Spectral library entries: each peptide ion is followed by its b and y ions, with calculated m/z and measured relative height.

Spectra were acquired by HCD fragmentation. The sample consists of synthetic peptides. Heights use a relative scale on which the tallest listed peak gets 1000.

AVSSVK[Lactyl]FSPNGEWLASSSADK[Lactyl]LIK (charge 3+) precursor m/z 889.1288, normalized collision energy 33
1275.622;192 b12
1204.678;274 y11
1091.594;1000 y10
1020.557;936 y9
933.525;364 y8
878.462;129 b8
791.430;180 b7
759.461;214 y6
688.424;162 y5
644.361;136 b6
573.397;118 y4
373.281;109 y3
260.197;187 y2
258.145;183 b3
171.113;210 b2
147.113;632 y1

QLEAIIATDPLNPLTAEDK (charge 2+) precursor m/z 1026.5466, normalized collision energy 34
1610.864;111 y15
1497.780;245 y14
1384.695;405 y13
1313.658;228 y12
1212.611;189 y11
1097.584;827 y10
887.447;261 y8
773.404;1000 y7
668.398;44 b6
563.267;286 y5
555.314;289 b5
462.219;204 y4
442.230;572 b4
391.182;72 y3
371.193;413 b3
262.140;137 y2
242.150;388 b2
147.113;122 y1

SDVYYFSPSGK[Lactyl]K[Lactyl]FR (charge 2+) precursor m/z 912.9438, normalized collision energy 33
1523.753;129 y11
1360.690;443 y10
1197.626;951 y9
1050.558;914 y8
963.526;1000 y7
866.473;72 y6
779.441;65 y5
628.261;56 b5
525.783;27 y8++
522.303;63 y3
482.267;48 y7++
465.198;134 b4
322.187;37 y2
302.135;486 b3
203.066;81 b2
175.119;177 y1

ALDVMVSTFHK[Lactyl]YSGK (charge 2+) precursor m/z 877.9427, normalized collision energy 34
1570.757;51 y13
1551.751;5 b13
1464.719;22 b12
1455.730;33 y12
1356.662;291 y11
1301.656;20 b11
1225.621;350 y10
1126.553;574 y9
1101.540;22 b10
1039.521;149 y8
938.473;131 y7
791.405;236 y6
785.882;21 y13++
728.369;26 y12++
716.365;7 b7
678.834;43 y11++
654.346;232 y5
629.333;34 b6
613.314;43 y10++
563.780;46 y9++
530.264;119 b5
520.264;9 y8++
469.740;12 y7++
454.230;122 y4
399.224;287 b4
300.155;1000 b3
291.166;159 y3
204.134;92 y2
185.128;257 b2
147.113;62 y1

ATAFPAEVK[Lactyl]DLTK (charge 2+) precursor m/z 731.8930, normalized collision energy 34
1290.694;40 y11
1219.657;50 y10
1072.589;1000 y9
975.536;177 y8
904.499;76 y7
775.456;80 y6
676.388;141 y5
610.332;108 y10++
536.798;312 y9++
476.271;48 y4
361.245;48 y3
248.160;52 y2
244.129;132 b3
173.092;89 b2
147.113;152 y1

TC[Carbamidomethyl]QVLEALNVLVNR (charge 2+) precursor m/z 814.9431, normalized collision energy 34
1367.801;251 y12
1239.742;404 y11
1140.674;1000 y10
1027.589;707 y9
898.547;507 y8
827.510;276 y7
714.426;228 y6
602.297;32 b5
600.383;58 y5
501.314;183 y4
489.213;159 b4
390.144;433 b3
388.230;119 y3
289.162;97 y2
262.086;349 b2
175.119;409 y1

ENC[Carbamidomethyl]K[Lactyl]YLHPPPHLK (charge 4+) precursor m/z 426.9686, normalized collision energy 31
880.387;4 b6
825.473;19 y7
688.414;1000 y6
654.806;36 b10++
651.372;169 y10++
591.361;400 y5
551.314;292 y9++
494.309;128 y4
469.782;82 y8++
436.873;14 b10+++
434.584;90 y10+++
413.240;477 y7++
397.256;145 y3
367.878;360 y9+++
344.711;617 y6++
313.524;27 y8+++
296.184;146 y5++
275.829;53 y7+++
260.197;167 y2
244.093;20 b2
230.143;56 y6+++
147.113;460 y1